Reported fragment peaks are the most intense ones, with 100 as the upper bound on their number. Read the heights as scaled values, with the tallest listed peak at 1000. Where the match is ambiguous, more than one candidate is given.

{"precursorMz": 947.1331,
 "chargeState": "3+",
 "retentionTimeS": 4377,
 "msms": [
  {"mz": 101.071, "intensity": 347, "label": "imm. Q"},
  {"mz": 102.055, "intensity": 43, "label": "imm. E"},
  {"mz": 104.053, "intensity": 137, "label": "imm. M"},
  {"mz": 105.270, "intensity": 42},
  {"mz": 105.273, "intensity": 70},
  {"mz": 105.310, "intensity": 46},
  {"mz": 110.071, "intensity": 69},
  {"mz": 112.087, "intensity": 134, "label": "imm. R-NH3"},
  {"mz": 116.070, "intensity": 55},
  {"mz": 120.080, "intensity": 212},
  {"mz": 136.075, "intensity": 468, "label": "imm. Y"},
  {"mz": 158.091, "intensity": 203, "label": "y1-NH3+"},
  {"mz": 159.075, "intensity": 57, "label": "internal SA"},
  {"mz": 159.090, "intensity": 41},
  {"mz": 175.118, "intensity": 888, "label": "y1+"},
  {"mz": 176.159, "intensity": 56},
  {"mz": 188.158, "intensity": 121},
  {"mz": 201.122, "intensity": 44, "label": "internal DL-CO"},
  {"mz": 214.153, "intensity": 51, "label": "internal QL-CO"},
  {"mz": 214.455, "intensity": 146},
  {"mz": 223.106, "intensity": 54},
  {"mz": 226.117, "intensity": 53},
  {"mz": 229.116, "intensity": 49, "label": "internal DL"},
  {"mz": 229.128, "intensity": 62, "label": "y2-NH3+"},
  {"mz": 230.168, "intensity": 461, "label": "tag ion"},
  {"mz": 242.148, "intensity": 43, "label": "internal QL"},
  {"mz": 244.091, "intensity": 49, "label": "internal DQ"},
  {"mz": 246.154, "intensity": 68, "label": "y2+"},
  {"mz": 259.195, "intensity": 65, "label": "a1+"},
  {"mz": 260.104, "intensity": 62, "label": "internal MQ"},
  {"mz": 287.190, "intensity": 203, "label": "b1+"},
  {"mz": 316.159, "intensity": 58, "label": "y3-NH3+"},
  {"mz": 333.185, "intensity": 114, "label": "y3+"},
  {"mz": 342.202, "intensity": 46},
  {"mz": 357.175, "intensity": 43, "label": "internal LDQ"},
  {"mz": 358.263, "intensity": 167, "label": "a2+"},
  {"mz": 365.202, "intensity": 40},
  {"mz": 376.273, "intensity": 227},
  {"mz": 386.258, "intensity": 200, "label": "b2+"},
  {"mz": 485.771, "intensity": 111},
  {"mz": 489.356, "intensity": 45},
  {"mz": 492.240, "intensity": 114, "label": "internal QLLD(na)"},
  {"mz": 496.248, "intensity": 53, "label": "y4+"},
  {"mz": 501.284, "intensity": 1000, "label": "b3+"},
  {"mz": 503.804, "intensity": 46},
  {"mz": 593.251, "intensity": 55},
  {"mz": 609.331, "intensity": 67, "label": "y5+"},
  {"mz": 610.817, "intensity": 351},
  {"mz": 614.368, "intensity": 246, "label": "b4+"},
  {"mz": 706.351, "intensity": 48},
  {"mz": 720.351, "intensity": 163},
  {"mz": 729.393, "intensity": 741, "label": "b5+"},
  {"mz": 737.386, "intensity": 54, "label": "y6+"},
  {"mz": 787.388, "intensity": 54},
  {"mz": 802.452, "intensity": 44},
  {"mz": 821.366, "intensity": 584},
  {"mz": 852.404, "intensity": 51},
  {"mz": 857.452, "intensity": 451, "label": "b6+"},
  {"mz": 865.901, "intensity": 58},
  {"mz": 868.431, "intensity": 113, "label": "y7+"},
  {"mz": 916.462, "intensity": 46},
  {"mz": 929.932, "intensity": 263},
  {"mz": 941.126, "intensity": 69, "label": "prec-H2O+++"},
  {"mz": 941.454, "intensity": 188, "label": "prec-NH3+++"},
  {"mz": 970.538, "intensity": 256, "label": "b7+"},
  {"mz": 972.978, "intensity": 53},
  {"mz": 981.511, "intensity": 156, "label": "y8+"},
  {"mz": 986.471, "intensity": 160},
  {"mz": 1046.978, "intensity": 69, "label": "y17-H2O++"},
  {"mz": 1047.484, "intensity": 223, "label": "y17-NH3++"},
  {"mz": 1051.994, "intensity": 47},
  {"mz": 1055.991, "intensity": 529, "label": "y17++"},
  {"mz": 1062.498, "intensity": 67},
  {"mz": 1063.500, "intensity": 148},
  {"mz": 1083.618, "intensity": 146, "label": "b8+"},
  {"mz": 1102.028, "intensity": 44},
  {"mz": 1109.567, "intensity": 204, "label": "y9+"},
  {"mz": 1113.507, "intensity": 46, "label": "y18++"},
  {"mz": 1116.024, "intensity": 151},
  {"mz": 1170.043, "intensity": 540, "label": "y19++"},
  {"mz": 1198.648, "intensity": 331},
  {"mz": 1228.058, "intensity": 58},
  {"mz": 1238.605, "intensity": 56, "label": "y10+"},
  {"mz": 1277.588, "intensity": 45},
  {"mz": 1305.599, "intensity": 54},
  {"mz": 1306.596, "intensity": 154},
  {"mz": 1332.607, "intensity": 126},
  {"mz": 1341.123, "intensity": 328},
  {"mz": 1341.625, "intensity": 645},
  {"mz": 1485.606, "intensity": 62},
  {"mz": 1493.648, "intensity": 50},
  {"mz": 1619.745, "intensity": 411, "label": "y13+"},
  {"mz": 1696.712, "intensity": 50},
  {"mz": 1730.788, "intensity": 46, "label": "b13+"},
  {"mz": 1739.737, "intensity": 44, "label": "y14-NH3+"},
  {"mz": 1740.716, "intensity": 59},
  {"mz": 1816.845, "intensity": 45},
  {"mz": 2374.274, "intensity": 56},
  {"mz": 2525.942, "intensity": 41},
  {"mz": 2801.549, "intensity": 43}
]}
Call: (tmt)-GVDLDQLLDMSYEQLMQLYSAR with a sodium ion in place of a proton (+21.982 Da); the site is not settled (highly likely, 90%)
Observed mass: 2838.377 Da

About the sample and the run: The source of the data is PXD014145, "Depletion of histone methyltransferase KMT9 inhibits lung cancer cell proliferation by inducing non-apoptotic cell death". Material from Homo sapiens was analysed. The study asks what the histone methyltransferase KMT9 does in lung cancer cells. A549 lung adenocarcinoma cells were transfected with control siRNA or siRNA against KMT9alpha (4 replicates each), and proteomes were compared by TMT multiplexing alongside RNA-Seq and functional assays. Sample conditions: strain: A549; material: cells; time: 3 days after transfection; medium: DMEM with 10% fetal calf serum; mixed conditions: siControl and siKMT9alpha knock-down, 4 replicates each. Proteolysis: trypsin. Acquired on Q Exactive with HCD.